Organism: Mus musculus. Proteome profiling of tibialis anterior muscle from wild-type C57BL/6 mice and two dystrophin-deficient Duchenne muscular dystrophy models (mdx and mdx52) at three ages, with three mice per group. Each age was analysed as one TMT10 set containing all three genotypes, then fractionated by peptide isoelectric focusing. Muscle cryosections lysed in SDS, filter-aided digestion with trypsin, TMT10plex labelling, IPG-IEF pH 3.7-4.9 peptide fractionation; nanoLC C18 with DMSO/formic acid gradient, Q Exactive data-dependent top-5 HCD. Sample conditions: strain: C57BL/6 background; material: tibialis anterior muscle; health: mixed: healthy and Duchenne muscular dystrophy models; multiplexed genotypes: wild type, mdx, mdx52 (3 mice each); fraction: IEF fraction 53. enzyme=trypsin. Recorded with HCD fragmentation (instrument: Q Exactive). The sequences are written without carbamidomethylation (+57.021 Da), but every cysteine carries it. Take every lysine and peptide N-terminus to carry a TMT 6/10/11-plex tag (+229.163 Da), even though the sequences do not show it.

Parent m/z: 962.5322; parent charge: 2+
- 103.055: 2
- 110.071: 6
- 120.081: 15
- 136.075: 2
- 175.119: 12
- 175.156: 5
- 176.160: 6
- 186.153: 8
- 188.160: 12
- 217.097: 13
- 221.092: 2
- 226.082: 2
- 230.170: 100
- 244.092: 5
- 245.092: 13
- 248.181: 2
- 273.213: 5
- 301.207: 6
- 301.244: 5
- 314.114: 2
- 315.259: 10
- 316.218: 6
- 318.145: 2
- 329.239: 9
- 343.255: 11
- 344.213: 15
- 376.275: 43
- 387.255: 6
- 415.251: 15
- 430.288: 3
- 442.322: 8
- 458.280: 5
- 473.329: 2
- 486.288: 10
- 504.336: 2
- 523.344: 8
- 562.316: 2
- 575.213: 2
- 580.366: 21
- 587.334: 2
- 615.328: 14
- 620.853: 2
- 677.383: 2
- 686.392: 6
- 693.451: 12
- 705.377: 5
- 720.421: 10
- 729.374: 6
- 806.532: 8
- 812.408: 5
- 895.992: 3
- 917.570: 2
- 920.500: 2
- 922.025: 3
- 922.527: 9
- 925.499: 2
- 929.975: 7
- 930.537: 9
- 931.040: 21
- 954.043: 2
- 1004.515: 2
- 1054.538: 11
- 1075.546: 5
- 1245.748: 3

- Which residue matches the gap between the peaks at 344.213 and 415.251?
  Spacing 71.038 -> alanine (A), residue mass 71.037.

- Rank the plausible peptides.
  {"NAAENM(+15.99)LEILGFK": 0.99}

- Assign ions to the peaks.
  F immonium 120.081, tag ion 230.170, a1 316.218, b1 344.213, y1 376.275, a2 387.255, b2 415.251, b3 486.288, y2 523.344, y3 580.366, a4 587.334, b4 615.328, y4 693.451, b5 729.374, y5 806.532, b6-CH4SO 812.408, y6-H2O 917.570, b7-CH4SO 925.499, precursor-CH4SO^2+ 930.537, b8-CH4SO 1054.538, y9-CH4SO 1245.748

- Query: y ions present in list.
  y1, y2, y3, y4 and y5.